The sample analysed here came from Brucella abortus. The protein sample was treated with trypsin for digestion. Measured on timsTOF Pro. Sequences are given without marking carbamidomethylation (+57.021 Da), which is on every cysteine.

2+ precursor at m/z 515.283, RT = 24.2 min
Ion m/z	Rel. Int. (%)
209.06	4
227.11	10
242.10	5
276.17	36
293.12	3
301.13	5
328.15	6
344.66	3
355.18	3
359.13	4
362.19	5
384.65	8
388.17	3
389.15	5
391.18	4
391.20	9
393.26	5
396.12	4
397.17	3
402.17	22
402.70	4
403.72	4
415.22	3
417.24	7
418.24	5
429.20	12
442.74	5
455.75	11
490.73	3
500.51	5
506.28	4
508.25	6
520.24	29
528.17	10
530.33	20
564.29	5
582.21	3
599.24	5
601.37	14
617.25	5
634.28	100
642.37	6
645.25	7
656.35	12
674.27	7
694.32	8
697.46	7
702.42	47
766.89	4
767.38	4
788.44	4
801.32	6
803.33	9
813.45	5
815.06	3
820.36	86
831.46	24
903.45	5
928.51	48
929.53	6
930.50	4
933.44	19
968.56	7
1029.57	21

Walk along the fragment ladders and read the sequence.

The neutral mass calculated from the precursor m/z 515.283 and charge 2+ is 1028.551 Da.

y fragments, read from the C-terminus, starting with one water and one proton (19.018):
y? 417.24: +398.22 = residues left unassigned
y? 530.33: +113.09 = L/I
y? 601.37: +71.04 = A
y? 702.42: +101.05 = T
y? 831.46: +129.04 = E
y? 928.51: +97.05 = P
Delta (MH+ - last y): 101.05 = T

Reading the b ions from the N-terminus, with a proton (1.007) as the start:
b? 328.15: +327.14 = residues left unassigned
b? 429.20: +101.05 = T

So far the sequence reads TPETAL[398.22 Da], with masses in place of the unread parts. Read L as L or I.

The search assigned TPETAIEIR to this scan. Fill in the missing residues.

The gap of 398.22 is EIR, calculated 398.228.
Its calculated mass is 1028.550 Da, and the precursor gives 1028.551.

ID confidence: 99%
Fragment assignments: {"328.15": "b3", "417.24": "y3", "429.20": "b4", "455.75": "y8-H2O++", "506.28": "precursor-H2O++", "530.33": "y4", "601.37": "y5", "702.42": "y6", "813.45": "y7-H2O", "831.46": "y7", "928.51": "y8"}